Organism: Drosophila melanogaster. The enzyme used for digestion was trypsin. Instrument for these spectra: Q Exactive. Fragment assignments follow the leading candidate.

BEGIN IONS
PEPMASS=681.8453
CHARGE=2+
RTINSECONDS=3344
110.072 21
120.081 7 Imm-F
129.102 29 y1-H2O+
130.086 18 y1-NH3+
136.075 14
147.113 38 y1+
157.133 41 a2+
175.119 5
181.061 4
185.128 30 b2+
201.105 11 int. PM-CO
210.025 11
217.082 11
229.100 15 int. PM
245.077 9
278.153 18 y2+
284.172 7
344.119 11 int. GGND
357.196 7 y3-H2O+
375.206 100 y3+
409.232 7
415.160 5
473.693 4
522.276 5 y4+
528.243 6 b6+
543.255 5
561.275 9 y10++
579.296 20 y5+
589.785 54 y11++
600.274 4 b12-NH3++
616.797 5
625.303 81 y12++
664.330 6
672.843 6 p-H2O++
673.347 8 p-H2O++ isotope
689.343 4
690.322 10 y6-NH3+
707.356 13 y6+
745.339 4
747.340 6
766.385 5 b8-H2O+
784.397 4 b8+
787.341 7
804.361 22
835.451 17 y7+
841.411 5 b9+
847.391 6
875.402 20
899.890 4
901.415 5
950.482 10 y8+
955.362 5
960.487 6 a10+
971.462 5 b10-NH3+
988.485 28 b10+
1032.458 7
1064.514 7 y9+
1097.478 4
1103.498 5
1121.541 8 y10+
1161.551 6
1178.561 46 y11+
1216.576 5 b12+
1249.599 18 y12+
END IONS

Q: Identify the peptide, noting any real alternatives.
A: IAGGNDKQGFPMK, confident

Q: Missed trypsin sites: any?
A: The missed-cleavage count is 1, with no cut after K7.